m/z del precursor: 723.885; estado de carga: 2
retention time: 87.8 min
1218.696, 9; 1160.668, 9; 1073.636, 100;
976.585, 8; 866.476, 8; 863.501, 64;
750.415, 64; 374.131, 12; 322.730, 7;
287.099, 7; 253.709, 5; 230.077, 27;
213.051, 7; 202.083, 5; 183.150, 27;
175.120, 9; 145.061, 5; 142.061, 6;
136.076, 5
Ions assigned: 1073.64 is y9, 750.42 is y6, 863.50 is y7, 230.08 is b2, 374.13 is b4, 1160.67 is y10, 175.12 is y1, 976.59 is y8, 287.10 is b3, 145.06 is a1, 136.08 is Imm-Y, 202.08 is a2
Plausible peptides:
1. (+57.02)-DGGSPILGYIIER: more likely than not

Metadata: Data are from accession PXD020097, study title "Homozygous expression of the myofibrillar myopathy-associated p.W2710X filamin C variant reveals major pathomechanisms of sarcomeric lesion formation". Biological source: Mus musculus. The study examines homozygous knock-in mice carrying the myofibrillar myopathy-associated filamin C p.W2711X truncation to uncover mechanisms of sarcomeric lesion formation. Type I and type II fibers were laser-microdissected from soleus muscle of homozygous and wild-type mice and compared by label-free spectral-counting proteomics. The sample: material: soleus muscle fiber sarcoplasm, laser-microdissected; extract: tryptic digest. The digest was prepared with trypsin. Spectrometer: Q Exactive.